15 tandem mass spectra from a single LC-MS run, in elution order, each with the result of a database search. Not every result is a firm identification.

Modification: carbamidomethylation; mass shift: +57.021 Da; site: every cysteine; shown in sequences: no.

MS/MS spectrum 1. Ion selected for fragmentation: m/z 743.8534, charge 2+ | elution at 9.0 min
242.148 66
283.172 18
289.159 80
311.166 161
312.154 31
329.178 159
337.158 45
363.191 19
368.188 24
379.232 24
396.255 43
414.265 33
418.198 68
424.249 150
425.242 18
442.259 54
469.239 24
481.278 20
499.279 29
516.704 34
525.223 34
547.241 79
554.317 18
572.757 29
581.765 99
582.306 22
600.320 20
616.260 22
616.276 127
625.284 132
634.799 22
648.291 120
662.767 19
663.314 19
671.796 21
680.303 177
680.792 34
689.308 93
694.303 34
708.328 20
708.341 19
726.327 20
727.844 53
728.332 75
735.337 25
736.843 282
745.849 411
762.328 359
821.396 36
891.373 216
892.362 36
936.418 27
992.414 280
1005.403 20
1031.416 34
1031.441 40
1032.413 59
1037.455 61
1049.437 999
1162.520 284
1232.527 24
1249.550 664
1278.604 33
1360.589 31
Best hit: AHQITDESLESTR
Probability: 70%
Also possible: something else, probability 30%
Peak identities: b3 337.158, y3 363.191, b12-NH3++ 648.291, y12++ 708.341, precursor-NH3++ 735.337, y7 821.396, y8 936.418, y9 1037.455, y11 1278.604

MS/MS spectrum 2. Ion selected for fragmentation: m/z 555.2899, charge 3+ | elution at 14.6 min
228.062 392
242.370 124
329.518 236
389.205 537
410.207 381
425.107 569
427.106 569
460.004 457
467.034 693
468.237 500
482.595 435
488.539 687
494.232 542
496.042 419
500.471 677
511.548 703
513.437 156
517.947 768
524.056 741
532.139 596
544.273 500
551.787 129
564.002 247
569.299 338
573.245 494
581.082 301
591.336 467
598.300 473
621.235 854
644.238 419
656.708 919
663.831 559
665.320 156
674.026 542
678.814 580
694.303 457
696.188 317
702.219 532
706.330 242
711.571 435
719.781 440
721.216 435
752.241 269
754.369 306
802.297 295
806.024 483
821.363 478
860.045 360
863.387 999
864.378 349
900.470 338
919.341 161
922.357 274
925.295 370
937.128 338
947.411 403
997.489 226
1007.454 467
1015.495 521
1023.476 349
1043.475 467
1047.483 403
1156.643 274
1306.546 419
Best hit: no confident match

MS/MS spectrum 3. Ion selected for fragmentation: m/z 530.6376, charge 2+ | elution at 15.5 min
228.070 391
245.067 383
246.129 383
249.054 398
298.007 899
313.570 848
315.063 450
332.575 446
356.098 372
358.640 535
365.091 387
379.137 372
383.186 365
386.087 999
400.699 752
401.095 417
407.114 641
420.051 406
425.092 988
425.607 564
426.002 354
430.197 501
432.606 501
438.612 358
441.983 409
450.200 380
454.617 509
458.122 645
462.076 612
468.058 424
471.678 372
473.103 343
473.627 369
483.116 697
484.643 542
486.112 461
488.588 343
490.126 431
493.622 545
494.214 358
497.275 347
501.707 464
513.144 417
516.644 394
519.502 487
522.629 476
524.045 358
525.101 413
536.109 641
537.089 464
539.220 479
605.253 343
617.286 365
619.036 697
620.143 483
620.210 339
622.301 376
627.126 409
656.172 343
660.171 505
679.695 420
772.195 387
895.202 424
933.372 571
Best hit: unknown

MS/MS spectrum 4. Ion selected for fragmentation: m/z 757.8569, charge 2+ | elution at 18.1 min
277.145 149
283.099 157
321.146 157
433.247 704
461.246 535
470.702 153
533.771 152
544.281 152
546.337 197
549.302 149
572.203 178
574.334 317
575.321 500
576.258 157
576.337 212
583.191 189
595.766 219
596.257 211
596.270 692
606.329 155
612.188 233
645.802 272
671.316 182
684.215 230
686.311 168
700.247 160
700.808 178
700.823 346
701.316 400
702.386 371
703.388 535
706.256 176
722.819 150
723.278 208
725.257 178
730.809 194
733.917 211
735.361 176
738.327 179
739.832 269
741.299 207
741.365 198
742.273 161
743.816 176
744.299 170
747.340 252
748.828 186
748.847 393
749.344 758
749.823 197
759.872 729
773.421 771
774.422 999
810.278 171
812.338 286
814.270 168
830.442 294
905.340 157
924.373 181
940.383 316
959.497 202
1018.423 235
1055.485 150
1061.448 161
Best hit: no confident match

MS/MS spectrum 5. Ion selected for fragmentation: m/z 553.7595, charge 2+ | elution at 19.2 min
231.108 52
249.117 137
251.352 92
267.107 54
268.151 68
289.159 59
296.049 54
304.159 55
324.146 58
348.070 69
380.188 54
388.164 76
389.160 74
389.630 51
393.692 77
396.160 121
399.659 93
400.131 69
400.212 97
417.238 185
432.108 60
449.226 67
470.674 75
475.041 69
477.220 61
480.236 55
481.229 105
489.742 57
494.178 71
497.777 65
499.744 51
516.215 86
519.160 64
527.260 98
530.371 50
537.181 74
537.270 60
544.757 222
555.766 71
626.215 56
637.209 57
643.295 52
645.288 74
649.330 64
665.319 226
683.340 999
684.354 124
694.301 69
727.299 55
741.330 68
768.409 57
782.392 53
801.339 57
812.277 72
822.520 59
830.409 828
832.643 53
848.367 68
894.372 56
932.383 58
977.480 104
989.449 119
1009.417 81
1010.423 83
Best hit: EFFEHIER
Probability: 80%
Also possible: something else, probability 20%
Peak identities: a2 249.117, y2 304.159, EHI internal 380.188, y3-NH3 400.212, y3 417.238, y7-H2O++ 480.236, FEHI internal 527.260, y4-NH3 537.270, precursor-H2O++ 544.757, y5-H2O 665.319, y5 683.340, y6 830.409, y7 977.480

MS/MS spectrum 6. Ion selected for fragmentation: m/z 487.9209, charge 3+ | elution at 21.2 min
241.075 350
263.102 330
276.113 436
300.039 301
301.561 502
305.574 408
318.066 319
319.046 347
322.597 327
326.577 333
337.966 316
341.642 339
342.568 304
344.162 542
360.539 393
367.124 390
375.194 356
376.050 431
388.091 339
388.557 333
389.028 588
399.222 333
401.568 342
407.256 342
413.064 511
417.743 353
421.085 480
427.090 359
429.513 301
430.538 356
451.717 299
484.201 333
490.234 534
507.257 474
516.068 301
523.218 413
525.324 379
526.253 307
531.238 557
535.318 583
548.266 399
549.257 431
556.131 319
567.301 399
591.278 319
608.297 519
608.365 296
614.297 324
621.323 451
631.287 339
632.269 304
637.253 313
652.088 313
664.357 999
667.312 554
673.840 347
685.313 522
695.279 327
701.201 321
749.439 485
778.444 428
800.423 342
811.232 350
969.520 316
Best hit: no peptide assigned

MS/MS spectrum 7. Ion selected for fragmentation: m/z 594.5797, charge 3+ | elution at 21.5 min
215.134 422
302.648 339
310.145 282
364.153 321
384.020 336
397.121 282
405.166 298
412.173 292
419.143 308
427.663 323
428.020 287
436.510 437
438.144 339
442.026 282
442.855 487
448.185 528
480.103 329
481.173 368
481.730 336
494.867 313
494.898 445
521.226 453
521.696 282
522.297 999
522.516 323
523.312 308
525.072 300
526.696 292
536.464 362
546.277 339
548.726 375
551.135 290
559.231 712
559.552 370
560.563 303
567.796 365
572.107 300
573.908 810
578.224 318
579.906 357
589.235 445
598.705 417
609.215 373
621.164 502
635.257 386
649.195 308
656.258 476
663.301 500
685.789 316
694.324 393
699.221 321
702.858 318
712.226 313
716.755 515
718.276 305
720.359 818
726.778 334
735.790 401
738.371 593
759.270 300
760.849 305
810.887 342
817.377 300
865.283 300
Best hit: no peptide assigned

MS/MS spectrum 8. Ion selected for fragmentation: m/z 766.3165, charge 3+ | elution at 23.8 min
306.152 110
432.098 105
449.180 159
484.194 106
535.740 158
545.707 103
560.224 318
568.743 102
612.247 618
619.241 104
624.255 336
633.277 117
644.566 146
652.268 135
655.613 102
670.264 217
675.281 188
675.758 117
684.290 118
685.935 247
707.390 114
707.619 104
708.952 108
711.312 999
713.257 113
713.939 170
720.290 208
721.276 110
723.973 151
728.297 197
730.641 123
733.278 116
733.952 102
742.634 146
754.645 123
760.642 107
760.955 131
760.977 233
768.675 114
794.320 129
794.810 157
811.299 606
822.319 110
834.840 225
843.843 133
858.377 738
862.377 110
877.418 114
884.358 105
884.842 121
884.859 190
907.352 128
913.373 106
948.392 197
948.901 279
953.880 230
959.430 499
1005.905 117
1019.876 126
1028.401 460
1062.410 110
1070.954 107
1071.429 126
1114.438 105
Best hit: unassigned

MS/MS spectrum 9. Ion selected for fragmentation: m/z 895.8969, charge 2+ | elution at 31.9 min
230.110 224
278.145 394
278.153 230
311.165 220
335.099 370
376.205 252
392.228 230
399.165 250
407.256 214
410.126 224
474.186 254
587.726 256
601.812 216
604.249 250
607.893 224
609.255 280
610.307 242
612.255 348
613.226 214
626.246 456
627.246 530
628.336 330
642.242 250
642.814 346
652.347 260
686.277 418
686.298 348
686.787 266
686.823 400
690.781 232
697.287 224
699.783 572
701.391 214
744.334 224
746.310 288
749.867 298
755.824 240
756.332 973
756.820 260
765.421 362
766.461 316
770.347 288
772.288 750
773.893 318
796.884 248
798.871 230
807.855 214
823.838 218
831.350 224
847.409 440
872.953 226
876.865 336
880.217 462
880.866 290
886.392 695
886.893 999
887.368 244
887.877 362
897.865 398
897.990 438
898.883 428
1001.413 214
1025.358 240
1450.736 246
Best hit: not identified

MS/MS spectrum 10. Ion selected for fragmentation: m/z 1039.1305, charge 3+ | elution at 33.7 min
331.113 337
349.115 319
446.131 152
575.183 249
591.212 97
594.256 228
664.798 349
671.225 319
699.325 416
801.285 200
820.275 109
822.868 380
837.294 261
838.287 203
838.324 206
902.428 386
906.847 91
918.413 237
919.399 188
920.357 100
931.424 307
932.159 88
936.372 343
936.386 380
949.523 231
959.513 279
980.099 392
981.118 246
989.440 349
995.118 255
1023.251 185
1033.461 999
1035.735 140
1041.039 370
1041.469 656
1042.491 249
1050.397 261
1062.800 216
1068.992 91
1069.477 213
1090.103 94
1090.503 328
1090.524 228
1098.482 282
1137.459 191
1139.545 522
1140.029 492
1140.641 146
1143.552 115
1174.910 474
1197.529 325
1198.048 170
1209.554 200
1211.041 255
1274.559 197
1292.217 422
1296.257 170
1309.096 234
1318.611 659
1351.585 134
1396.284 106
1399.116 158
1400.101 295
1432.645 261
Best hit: unidentified

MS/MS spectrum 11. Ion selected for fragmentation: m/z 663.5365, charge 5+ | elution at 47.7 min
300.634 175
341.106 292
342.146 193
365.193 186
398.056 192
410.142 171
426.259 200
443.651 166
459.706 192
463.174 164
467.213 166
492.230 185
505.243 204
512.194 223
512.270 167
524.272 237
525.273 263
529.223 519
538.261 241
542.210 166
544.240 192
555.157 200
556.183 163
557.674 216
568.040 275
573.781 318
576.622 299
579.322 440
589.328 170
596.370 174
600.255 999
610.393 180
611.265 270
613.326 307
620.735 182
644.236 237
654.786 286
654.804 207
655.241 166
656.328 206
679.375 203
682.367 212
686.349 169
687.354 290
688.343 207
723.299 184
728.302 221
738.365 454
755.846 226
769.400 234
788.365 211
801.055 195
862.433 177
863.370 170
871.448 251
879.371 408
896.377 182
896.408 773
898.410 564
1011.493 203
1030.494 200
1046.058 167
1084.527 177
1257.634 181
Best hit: KLNPEWFDVKPTVGEVTLNHLPAQACGHR
Probability: 80%
Also possible: something else, probability 20%
Peak identities: y5++ 300.634, LNH internal 365.193, y4-NH3 512.194, y14+++ 525.273, y4 529.223, y10++ 573.781, y5 600.255, y19+++ 686.349, y12++ 687.354, b13-NH3++ 769.400, b15-NH3++ 862.433, y16-H2O++ 871.448, y8 896.408, b8 1030.494

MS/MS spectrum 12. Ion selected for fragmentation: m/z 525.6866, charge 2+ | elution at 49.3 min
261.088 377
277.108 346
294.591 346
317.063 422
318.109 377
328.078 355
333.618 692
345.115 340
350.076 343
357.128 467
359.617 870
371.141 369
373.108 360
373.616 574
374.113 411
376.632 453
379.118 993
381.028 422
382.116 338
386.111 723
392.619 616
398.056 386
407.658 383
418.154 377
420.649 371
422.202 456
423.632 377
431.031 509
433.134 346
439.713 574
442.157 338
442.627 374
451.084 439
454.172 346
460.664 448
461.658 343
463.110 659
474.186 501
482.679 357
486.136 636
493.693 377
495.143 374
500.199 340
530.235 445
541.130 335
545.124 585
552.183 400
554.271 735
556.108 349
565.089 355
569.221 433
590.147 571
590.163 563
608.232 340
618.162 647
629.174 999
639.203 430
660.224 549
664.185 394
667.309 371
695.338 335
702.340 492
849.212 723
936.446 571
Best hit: no reliable match

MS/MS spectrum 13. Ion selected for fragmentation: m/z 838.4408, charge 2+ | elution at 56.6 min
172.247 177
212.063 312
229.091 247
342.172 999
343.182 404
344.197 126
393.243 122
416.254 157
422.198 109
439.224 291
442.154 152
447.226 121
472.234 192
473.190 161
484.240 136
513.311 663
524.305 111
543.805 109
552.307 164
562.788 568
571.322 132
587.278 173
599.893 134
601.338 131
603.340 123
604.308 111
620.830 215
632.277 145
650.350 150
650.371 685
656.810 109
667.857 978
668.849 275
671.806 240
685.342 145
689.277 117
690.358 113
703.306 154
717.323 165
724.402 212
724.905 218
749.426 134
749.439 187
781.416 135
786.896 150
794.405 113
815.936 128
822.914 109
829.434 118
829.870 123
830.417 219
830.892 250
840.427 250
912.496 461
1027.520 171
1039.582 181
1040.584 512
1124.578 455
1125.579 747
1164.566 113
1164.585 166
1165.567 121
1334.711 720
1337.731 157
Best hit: no peptide assigned

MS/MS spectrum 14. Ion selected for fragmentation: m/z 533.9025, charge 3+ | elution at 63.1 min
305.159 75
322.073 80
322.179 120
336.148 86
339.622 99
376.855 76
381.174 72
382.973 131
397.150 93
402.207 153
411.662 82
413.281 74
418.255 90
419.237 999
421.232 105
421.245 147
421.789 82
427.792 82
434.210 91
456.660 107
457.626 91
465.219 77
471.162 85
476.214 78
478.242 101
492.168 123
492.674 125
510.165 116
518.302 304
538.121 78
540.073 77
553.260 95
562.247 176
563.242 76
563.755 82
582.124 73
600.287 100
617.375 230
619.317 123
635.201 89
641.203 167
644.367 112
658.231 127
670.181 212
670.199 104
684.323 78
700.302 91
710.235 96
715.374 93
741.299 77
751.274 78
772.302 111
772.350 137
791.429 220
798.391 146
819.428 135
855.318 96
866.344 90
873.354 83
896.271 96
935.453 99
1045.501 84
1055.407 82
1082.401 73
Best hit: no peptide assigned

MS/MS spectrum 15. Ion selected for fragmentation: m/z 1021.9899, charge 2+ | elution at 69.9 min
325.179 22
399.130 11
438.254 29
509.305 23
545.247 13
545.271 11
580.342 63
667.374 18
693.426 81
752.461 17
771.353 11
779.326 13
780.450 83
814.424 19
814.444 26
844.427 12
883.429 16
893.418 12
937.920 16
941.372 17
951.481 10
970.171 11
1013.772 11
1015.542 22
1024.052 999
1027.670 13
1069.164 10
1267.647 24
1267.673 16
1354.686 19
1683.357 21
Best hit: REM(+15.99)SAQGPVAWFHAQRR
Probability: 60%
Also possible: something else, probability 40%
Peak identities: y5 667.374, y6 814.444, y10 1267.673

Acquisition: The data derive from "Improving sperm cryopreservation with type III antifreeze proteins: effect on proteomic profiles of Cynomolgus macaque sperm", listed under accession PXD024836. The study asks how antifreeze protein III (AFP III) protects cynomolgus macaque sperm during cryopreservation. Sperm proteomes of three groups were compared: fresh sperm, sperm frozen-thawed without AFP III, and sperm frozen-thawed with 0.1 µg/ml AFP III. Conditions of this sample: organism: Macaca fascicularis; material: sperm. Protease for the digest: trypsin. Instrument: timsTOF Pro.